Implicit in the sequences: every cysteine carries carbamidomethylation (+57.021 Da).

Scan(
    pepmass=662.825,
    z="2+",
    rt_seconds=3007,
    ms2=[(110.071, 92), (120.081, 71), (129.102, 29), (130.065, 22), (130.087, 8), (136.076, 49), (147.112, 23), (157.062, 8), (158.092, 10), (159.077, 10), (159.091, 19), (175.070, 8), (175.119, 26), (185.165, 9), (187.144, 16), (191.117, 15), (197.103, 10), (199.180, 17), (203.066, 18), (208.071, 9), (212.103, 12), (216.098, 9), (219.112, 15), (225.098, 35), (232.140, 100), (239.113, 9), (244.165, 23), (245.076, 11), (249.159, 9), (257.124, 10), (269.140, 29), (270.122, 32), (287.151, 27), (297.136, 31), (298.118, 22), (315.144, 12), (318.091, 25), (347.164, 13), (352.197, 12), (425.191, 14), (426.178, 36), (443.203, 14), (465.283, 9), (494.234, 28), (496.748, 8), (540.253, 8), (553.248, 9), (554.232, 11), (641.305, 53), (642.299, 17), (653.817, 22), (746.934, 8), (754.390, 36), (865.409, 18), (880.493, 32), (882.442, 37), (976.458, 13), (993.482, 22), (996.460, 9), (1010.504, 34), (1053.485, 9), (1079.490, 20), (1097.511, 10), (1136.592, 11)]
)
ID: QWQQLFFDGR
Assignment confidence: almost certain
Modified residues: none
Explained intensity: 49%
Cleavages seen: 8 of 9
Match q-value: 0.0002
Neutral mass: 1323.635 Da
Residues the ladder does not order: Q1-W2
Peak assignments:
120.081: F immonium
158.092: y1-NH3
159.091: W immonium
175.119: y1
232.140: y2
257.124: internal-QQ
287.151: a2
297.136: b2-H2O
298.118: b2-NH3
315.144: b2
347.164: y3
425.191: b3-H2O
426.178: b3-NH3
443.203: b3
494.234: y4
496.748: y8-H2O(2+)
553.248: b4-H2O
554.232: b4-NH3
641.305: y5
653.817: parent-H2O(2+)
754.390: y6
865.409: y7-NH3
882.442: y7
993.482: y8-NH3
1010.504: y8

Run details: Protease for the digest: trypsin. These are HCD spectra acquired on Q Exactive.